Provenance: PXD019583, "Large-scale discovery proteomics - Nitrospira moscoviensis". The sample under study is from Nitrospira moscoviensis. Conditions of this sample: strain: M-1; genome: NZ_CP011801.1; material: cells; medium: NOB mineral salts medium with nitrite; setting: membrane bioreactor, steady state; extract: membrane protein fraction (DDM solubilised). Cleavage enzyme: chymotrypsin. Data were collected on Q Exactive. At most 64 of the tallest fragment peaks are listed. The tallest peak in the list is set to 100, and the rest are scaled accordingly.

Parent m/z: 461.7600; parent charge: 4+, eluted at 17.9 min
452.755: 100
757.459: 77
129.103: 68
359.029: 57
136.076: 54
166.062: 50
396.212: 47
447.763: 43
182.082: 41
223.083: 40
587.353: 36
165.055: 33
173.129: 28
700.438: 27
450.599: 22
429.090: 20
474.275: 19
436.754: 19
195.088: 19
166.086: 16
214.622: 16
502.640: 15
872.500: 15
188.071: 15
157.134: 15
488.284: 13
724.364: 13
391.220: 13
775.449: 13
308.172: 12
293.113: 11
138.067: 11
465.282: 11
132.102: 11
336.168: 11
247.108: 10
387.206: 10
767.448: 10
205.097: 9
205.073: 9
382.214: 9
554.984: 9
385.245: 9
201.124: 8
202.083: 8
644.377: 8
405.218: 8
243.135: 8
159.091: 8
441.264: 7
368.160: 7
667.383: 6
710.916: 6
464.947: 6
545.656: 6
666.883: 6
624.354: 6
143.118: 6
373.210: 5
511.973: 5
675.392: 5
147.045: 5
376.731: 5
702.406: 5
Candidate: RRDKAGIPARVEAIEY
Estimated confidence: 0.90
Also possible: none close
Elemental formula: C80H134N26O24; Calculated mass: 1843.0064 Da; Precursor mass error: +2.4 ppm; Backbone bonds with an ion: 6 of 15; From protein: Large ribosomal subunit protein uL2 (rplB, A0A0K2GAK5); Protein positions: 68-83; Order not fixed by the main ion series: R1-D3, K4-P8, A9-E12
Marked peaks:
452.755: 100 [none]
757.459: 77 [none]
129.103: 68 [none]
359.029: 57 [none]
136.076: 54 [imm(Y)]
166.062: 50 [none]
396.212: 47 [none]
447.763: 43 [b8^2]
182.082: 41 [y1]
223.083: 40 [none]
587.353: 36 [none]
165.055: 33 [none]
173.129: 28 [none]
700.438: 27 [none]
450.599: 22 [b12^3]
429.090: 20 [none]
474.275: 19 [b13^3]
436.754: 19 [none]
195.088: 19 [none]
166.086: 16 [none]
214.622: 16 [b3^2]
502.640: 15 [none]
872.500: 15 [none]
188.071: 15 [none]
157.134: 15 [none]
488.284: 13 [none]
724.364: 13 [none]
391.220: 13 [none]
775.449: 13 [none]
308.172: 12 [none]
293.113: 11 [y2-H2O]
138.067: 11 [none]
465.282: 11 [none]
132.102: 11 [none]
336.168: 11 [none]
247.108: 10 [none]
387.206: 10 [none]
767.448: 10 [b14^2]
205.097: 9 [none]
205.073: 9 [none]
382.214: 9 [none]
554.984: 9 [b15^3]
385.245: 9 [none]
201.124: 8 [none]
202.083: 8 [none]
644.377: 8 [none]
405.218: 8 [none]
243.135: 8 [none]
159.091: 8 [none]
441.264: 7 [none]
368.160: 7 [none]
667.383: 6 [b12-NH3^2 13C]
710.916: 6 [b13^2]
464.947: 6 [none]
545.656: 6 [none]
666.883: 6 [b12-NH3^2]
624.354: 6 [none]
143.118: 6 [none]
373.210: 5 [none]
511.973: 5 [b14^3]
675.392: 5 [b12^2]
147.045: 5 [none]
376.731: 5 [none]
702.406: 5 [b13-NH3^2]